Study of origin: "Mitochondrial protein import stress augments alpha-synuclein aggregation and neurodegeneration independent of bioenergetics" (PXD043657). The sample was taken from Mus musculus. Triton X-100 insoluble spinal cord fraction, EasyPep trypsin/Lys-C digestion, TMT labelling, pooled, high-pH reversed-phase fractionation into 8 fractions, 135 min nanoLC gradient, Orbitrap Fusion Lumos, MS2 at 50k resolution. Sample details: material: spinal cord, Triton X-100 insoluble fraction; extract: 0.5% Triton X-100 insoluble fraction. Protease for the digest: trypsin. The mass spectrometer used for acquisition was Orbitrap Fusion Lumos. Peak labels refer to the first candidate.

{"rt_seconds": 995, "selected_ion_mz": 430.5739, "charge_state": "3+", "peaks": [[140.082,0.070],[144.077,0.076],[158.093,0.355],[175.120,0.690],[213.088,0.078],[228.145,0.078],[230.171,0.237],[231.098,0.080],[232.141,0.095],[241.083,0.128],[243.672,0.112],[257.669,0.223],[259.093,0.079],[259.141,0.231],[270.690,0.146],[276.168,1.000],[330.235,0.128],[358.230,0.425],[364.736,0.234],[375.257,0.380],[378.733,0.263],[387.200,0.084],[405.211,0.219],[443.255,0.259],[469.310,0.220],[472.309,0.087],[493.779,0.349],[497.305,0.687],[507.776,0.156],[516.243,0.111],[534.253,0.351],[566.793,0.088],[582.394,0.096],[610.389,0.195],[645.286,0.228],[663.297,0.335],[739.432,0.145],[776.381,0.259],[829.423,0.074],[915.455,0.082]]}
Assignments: [(158.093, "y1-NH3"), (175.120, "y1"), (213.088, "int. ET-H2O"), (230.171, "whole tag"), (231.098, "int. ET"), (241.083, "int. EE-H2O"), (257.669, "b2 2+"), (259.093, "int. EE"), (259.141, "y2-NH3"), (276.168, "y2"), (330.235, "a1"), (358.230, "b1"), (378.733, "b4 2+"), (387.200, "y3-H2O"), (405.211, "y3"), (443.255, "b5 2+"), (497.305, "b2-NH3"), (507.776, "b6 2+"), (516.243, "y4-H2O"), (534.253, "y4"), (610.389, "b3-NH3"), (645.286, "y5-H2O"), (663.297, "y5"), (739.432, "b4-NH3"), (776.381, "y6"), (915.455, "y7-NH3")]
Sequences that fit:
1. (+229.16)-QRLEEETR (prob. 99%)
Mods: a TMT 6/10/11-plex tag on the N-terminus; Elemental formula: C50[13C]4H93N16[15N]O19; Intensity explained: 77%; Backbone bonds with an ion: 7 of 7; Precursor neutral mass: 1288.700 Da; Residues the ladder does not order: none